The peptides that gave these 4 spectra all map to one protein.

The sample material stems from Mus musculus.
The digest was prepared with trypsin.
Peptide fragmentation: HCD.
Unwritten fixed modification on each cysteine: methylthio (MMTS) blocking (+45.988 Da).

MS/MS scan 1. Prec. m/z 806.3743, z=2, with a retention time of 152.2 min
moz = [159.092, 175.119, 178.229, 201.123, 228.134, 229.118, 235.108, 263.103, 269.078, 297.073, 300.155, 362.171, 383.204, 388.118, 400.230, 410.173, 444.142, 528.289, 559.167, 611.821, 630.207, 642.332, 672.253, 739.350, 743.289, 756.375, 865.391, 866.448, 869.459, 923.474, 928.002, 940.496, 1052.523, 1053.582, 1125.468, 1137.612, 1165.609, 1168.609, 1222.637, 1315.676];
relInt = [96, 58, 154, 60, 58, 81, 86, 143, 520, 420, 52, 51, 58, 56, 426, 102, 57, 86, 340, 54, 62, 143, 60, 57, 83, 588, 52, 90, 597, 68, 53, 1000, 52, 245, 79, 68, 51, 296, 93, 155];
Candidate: CFFDIAINNQPAGR (0.99)
Fragment matches: 940.496 y9, 869.459 y8, 756.375 y7, 269.078 a2, 400.230 y4, 297.073 b2, 559.167 b4, 1168.609 y11, 1053.582 y10, 1315.676 y12, 263.103 int FD, 642.332 y6, 410.173 int FFD, 528.289 y5, 235.108 int FD-CO, 743.289 b6, 229.118 int DI, 923.474 y9-NH3, 672.253 b5, 201.123 int DI-CO, 175.119 y1, 383.204 y4-NH3, 228.134 int IN, 739.350 y7-NH3, 444.142 b3, 300.155 int DIA

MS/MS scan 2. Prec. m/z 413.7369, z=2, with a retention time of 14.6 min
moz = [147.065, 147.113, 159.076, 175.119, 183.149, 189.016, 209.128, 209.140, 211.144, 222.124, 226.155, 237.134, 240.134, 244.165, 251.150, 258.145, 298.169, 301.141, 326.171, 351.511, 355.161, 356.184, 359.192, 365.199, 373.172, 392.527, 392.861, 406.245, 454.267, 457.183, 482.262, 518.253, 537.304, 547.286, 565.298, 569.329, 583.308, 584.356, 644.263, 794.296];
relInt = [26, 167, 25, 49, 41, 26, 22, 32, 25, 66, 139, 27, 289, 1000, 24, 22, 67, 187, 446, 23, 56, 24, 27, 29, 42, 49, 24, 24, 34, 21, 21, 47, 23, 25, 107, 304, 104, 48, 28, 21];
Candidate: EKPLDPK (0.95)
Fragment matches: 244.165 y2, 326.171 int PLD, 569.329 y5, 240.134 b2-H2O, 147.113 y1, 226.155 y2-H2O, 565.298 b5-H2O, 583.308 b5, 183.149 int PL-CO, 454.267 y4-H2O, 359.192 y3, 211.144 int PL, 258.145 b2

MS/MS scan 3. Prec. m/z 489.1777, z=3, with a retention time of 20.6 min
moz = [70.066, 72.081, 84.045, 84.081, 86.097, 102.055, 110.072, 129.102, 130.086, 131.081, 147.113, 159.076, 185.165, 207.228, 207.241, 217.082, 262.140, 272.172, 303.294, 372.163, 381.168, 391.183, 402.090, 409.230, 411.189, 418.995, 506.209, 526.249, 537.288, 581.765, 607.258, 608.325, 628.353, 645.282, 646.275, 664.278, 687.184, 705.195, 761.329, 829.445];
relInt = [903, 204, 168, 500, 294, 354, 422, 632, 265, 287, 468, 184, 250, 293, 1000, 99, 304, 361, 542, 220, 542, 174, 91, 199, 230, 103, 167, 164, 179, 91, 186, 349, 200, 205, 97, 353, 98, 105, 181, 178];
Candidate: CDHESSPGTDEDK (0.99)
Fragment matches: 70.066 imm(P), 129.102 y1-H2O, 381.168 y7++, 84.081 imm(K-NH3), 147.113 y1, 110.072 imm(H), 102.055 imm(E), 664.278 y6, 262.140 y2, 130.086 y1-NH3, 372.163 y7-H2O++, 607.258 y5, 761.329 y7, 391.183 y3, 84.045 imm(E-H2O), 506.209 y4, 705.195 b6, 687.184 b6-H2O, 402.090 b3

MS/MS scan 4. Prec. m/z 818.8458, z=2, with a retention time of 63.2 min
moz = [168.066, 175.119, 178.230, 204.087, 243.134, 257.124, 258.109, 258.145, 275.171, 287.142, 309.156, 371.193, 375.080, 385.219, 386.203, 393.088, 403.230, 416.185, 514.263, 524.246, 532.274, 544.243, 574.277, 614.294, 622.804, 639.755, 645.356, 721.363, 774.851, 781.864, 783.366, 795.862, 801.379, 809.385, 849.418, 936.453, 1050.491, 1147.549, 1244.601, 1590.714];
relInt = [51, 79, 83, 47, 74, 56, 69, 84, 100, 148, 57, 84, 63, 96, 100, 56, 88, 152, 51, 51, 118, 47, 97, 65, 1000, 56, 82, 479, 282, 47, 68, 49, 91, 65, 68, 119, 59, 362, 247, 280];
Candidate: ECNPPNSQPASYQR (0.99)
Fragment matches: 622.804 y11++, 721.363 y6, 1147.549 y10, 1244.601 y11, 936.453 y8, 574.277 y10++, 175.119 y1, 849.418 y7, 614.294 y11-NH3++, 375.080 b3-H2O, 1050.491 y9, 309.156 int NPP, 393.088 b3, 524.246 int PPNSQ

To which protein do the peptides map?
Peptidyl-prolyl cis-trans isomerase G (Ppig, A2AR02).

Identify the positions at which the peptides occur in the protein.
CFFDIAINNQPAGR (10-23), ECNPPNSQPASYQR (307-320), EKPLDPK (500-506), CDHESSPGTDEDK (738-750).

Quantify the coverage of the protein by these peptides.
Residues covered: 48; residues in the protein: 752; coverage: 6%.